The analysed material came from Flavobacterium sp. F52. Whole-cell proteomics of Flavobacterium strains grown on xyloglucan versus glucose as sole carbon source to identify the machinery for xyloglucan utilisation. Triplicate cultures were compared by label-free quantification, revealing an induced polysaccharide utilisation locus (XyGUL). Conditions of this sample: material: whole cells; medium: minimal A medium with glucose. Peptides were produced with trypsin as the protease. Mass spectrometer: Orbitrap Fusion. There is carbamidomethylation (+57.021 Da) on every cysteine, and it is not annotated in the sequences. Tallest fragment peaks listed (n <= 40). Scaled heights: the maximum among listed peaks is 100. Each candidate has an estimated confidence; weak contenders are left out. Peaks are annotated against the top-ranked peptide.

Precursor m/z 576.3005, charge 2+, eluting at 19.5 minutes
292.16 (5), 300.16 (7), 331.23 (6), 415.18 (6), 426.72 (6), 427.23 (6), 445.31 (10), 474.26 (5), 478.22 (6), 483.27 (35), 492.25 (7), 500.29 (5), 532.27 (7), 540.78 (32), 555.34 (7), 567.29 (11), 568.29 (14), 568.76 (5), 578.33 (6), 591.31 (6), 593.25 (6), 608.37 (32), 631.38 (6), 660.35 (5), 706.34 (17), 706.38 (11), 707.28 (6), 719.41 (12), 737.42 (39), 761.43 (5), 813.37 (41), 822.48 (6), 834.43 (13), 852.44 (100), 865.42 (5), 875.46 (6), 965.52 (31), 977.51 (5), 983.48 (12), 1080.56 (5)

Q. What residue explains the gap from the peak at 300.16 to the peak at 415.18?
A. The peaks are 115.02 apart, matching aspartate (D) with residue mass 115.03.

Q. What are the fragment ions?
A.
| m/z | ion |
|---|---|
| 292.16 | int YK |
| 300.16 | b3 |
| 415.18 | b4 |
| 426.72 | y7(2+) |
| 427.23 | y7(2+) M+1 |
| 445.31 | y4 |
| 474.26 | y8-H2O(2+) |
| 483.27 | y8(2+) |
| 532.27 | y9-NH3(2+) |
| 540.78 | y9(2+) |
| 567.29 | precursor-H2O(2+) |
| 608.37 | y5 |
| 707.28 | b6 |
| 719.41 | y6-H2O |
| 737.42 | y6 |
| 834.43 | y7-H2O |
| 852.44 | y7 |
| 965.52 | y8 |
| 1080.56 | y9 |

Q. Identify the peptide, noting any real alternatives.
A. ADLDEYKGLK (99%)

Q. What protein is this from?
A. DUF3108 domain containing protein (BB050_01831, A0AAC9CZ97, Flavobacterium anhuiense), residues 240 to 249.

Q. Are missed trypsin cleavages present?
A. Count: 1. Location: after K7.

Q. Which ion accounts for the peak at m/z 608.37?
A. m/z 608.37 = y5; the last 5 residues (YKGLK), charge 1+.

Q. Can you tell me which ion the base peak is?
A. mz=852.44; ion=y7; description=the last 7 residues (DEYKGLK), charge 1+